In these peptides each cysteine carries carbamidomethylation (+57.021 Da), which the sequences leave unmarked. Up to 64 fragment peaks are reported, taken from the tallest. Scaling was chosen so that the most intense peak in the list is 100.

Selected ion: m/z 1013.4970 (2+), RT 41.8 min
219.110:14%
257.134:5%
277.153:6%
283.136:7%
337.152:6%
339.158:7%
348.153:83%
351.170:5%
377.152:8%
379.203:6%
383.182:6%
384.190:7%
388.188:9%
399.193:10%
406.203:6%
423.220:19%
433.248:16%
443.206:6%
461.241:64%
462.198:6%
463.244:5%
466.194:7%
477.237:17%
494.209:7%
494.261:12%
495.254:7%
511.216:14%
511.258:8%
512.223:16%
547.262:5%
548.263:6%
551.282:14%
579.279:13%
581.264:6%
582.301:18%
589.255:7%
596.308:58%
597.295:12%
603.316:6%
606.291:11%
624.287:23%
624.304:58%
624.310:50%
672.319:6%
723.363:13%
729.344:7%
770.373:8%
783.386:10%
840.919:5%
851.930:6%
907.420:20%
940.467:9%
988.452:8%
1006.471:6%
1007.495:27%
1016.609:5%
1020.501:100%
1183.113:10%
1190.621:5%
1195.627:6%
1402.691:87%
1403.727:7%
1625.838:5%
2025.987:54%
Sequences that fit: {"FAELYPDAVPAEAASAFEK": "near certain"}
Modified residues: none; Chemical formula: C94H136N20O30; Mass error: +3.1 ppm; Cleavages seen: 10 of 18; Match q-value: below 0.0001; Measured neutral mass: 2024.979 Da
Matched peaks: 423.220: y3, 494.261: y4, 723.363: y7, 1020.501: y10, 1190.621: y12, 1402.691: y14, 783.386: y15^2+, 219.110: b2, 348.153: b3, 461.241: b4, 624.304: b5, 907.420: b8, 1006.471: b9, 406.203: y3-NH3, 477.237: y4-NH3, 551.282: y11-H2O^2+, 606.291: b5-H2O, 433.248: a4, 596.308: a5, 2025.987: precursor, 277.153: int LY

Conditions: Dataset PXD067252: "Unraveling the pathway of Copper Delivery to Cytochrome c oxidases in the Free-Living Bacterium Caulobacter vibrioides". The sample derives from Caulobacter vibrioides NA1000. Sample details: strain: NA1000; material: whole cells. Peptides were generated by digestion with trypsin. MS used: timsTOF Pro.